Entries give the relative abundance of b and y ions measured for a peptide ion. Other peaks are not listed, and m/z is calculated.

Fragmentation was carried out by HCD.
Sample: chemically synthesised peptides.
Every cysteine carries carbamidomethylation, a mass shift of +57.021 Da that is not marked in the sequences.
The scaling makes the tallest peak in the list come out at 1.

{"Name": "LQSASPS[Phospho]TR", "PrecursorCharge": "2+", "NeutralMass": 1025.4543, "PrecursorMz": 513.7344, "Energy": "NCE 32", "peaks": [[175.119, 0.10, "y1"], [242.150, 1.00, "b2"], [270.613, 0.03, "y4^2+"], [276.167, 0.24, "y2"], [314.129, 0.02, "y5^2+"], [329.182, 0.15, "b3"], [443.165, 0.05, "y3"], [457.192, 0.01, "y8^2+"], [487.251, 0.01, "b5"], [540.218, 0.17, "y4"], [627.250, 0.14, "y5"], [698.287, 0.10, "y6"], [785.319, 0.90, "y7"]]}

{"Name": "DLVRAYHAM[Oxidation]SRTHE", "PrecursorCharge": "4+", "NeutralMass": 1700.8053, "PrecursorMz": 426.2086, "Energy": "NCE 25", "peaks": [[148.060, 0.13, "y1"], [229.118, 0.08, "b2"], [328.815, 0.07, "y8^3+"], [388.671, 0.01, "y6^2+"], [424.190, 0.20, "y7^2+"], [428.227, 0.05, "b7^2+"], [458.883, 0.10, "y11^3+"], [484.288, 0.01, "b4"], [491.905, 1.00, "y12^3+"], [492.719, 0.18, "y8^2+"], [518.925, 0.17, "b13^3+"], [529.600, 0.08, "y13^3+"], [555.325, 0.05, "b5"], [609.770, 0.01, "y10^2+"], [629.300, 0.01, "y5"], [718.388, 0.06, "b6"], [776.336, 0.01, "y6"]]}

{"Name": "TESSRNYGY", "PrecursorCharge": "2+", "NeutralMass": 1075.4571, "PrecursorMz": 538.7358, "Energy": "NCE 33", "peaks": [[182.081, 0.18, "y1"], [231.098, 0.25, "b2"], [239.103, 0.11, "y2"], [318.130, 0.01, "b3"], [402.166, 0.01, "y3"], [561.263, 0.03, "b5"], [672.310, 0.03, "y5"], [675.306, 0.08, "b6"], [759.342, 0.12, "y6"], [838.369, 0.05, "b7"], [846.374, 1.00, "y7"], [895.390, 0.11, "b8"], [975.417, 0.08, "y8"]]}

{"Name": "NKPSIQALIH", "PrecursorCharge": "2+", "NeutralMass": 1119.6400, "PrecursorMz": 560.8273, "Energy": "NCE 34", "peaks": [[156.077, 0.35, "y1"], [243.145, 0.23, "b2"], [269.161, 0.08, "y2"], [340.198, 0.01, "b3"], [370.208, 0.01, "b7^2+"], [382.245, 0.04, "y3"], [427.230, 0.02, "b4"], [439.758, 0.22, "y8^2+"], [453.282, 0.06, "y4"], [503.806, 0.08, "y9^2+"], [540.314, 0.02, "b5"], [581.341, 0.04, "y5"], [694.425, 0.04, "y6"], [739.410, 0.02, "b7"], [781.457, 0.06, "y7"], [852.494, 0.05, "b8"], [878.509, 1.00, "y8"], [965.578, 0.07, "b9"]]}

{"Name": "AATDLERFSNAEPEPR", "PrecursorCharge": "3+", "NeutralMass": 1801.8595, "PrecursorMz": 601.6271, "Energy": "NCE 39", "peaks": [[143.081, 0.17, "b2"], [175.119, 0.14, "y1"], [244.129, 0.04, "b3"], [249.637, 0.09, "y4^2+"], [272.172, 1.00, "y2"], [359.156, 0.02, "b4"], [401.214, 0.03, "y3"], [498.267, 0.77, "y4"], [601.799, 0.06, "y10^2+"], [627.310, 0.07, "y5"], [666.321, 0.08, "y11^2+"], [698.347, 0.06, "y6"], [722.863, 0.23, "y12^2+"], [757.384, 0.02, "b7"], [780.376, 0.14, "y13^2+"], [812.390, 0.04, "y7"], [830.900, 0.18, "y14^2+"], [866.418, 0.04, "y15^2+"], [899.422, 0.06, "y8"], [991.484, 0.01, "b9"], [1046.490, 0.06, "y9"], [1105.527, 0.02, "b10"]]}

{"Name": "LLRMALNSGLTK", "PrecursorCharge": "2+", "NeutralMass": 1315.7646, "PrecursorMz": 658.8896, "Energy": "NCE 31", "peaks": [[147.113, 0.53, "y1"], [227.175, 0.05, "b2"], [248.160, 1.00, "y2"], [361.245, 0.09, "y3"], [383.277, 0.12, "b3"], [406.744, 0.02, "b7^2+"], [418.266, 0.11, "y4"], [450.260, 0.05, "b8^2+"], [478.771, 0.11, "b9^2+"], [505.298, 0.13, "y5"], [514.317, 0.04, "b4"], [535.313, 0.02, "b10^2+"], [545.805, 0.05, "y10^2+"], [585.354, 0.11, "b5"], [585.837, 0.21, "b11^2+"], [619.341, 0.11, "y6"], [698.438, 0.16, "b6"], [732.425, 0.07, "y7"], [803.462, 0.06, "y8"], [812.481, 0.18, "b7"], [899.513, 0.12, "b8"], [934.503, 0.13, "y9"], [956.535, 0.71, "b9"], [1069.619, 0.66, "b10"], [1090.604, 0.02, "y10"], [1170.666, 0.30, "b11"]]}

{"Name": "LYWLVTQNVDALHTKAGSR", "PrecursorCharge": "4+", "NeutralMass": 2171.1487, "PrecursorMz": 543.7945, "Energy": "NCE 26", "peaks": [[175.119, 0.03, "y1"], [277.155, 0.21, "b2"], [314.182, 0.02, "y9^3+"], [378.709, 0.07, "y7^2+"], [385.547, 0.03, "y11^3+"], [423.562, 0.03, "y12^3+"], [435.251, 0.02, "y8^2+"], [463.234, 0.25, "b3"], [466.248, 0.05, "y13^3+"], [470.770, 0.13, "y9^2+"], [499.930, 0.14, "y14^3+"], [528.283, 1.00, "y10^2+"], [532.953, 0.07, "y15^3+"], [570.648, 0.03, "y16^3+"], [576.318, 0.19, "b4"], [577.817, 0.34, "y11^2+"], [619.352, 0.06, "y6"], [632.674, 0.21, "y17^3+"], [634.839, 0.66, "y12^2+"], [675.386, 0.15, "b5"], [698.868, 0.17, "y13^2+"], [749.392, 0.34, "y14^2+"], [756.411, 0.04, "y7"], [776.434, 0.05, "b6"], [798.926, 0.42, "y15^2+"], [855.468, 0.08, "y16^2+"], [1018.536, 0.06, "b8"], [1055.559, 0.02, "y10"]]}